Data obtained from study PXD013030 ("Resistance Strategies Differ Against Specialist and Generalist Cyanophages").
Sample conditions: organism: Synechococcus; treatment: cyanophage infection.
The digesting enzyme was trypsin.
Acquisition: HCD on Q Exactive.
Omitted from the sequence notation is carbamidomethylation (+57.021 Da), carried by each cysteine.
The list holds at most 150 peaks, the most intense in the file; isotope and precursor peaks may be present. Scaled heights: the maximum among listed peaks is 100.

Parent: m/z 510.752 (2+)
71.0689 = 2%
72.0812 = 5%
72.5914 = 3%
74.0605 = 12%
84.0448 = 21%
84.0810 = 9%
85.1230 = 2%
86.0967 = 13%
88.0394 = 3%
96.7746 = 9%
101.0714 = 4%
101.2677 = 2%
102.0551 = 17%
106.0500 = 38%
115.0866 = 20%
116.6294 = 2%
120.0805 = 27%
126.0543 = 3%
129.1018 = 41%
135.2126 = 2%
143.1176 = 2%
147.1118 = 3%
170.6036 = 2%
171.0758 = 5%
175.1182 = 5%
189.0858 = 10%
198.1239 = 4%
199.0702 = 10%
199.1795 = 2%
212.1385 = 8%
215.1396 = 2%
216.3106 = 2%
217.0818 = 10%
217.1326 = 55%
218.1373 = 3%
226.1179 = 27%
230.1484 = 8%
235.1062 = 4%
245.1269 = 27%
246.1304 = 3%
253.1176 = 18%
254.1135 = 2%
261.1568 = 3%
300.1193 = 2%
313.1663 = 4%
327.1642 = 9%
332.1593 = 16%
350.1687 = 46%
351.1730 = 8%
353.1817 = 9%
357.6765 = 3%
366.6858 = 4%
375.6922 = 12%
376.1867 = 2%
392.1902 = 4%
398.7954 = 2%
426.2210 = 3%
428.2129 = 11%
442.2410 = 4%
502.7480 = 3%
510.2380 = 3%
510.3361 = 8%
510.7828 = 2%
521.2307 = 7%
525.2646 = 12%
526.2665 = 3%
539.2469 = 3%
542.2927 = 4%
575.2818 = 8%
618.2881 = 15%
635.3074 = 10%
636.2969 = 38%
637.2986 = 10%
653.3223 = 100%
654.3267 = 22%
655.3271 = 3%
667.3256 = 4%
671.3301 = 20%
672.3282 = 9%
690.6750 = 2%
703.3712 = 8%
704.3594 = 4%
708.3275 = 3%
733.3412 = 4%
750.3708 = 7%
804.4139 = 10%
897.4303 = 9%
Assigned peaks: 106.0500 = y(1) +S, 253.1176 = y(2) +F, 350.1687 = y(3) +P, 575.2818 = y(5) +PQ, 703.3712 = y(6) +K, 804.4139 = y(7) +T, 217.0818 = b(2) +ES, 671.3301 = b(6), 88.0394 = y(1)-H2O, 235.1062 = y(2)-H2O, 332.1593 = y(3)-H2O, 199.0702 = b(2)-H2O, 300.1193 = b(3)-H2O, 428.2129 = b(4)-H2O, 525.2646 = b(5)-H2O, 653.3223 = b(6)-H2O, 327.1642 = b(6)-H2O^2, 750.3708 = b(7)-H2O, 375.6922 = b(7)-H2O^2, 376.1867 = b(7)-NH3^2, 897.4303 = b(8)-H2O, 102.0551 = a(1), 189.0858 = a(2), 198.1239 = internal-PQ-CO, 212.1385 = internal-TK-H2O, 217.1326 = internal-PF-CO, 226.1179 = internal-PQ, 230.1484 = internal-TK, 245.1269 = internal-PF, 74.0605 = Imm-T, 84.0448 = Imm-E-H2O, 84.0810 = Imm-K-NH3, 101.0714 = Imm-Q, 120.0805 = Imm-F, 218.1373 = internal-PF-CO 13C, 246.1304 = internal-PF 13C, 351.1730 = y(3) 13C, 526.2665 = b(5)-H2O 13C, 654.3267 = b(6)-H2O 13C, 655.3271 = b(6)-H2O 13C2, 672.3282 = b(6) 13C
Top candidate: ESTKPQPFS, probability 0.99
PTMs: none
Elemental formula: C45H69N11O16
Calculated mass: 1019.4924 Da
Observed mass: 1019.489 Da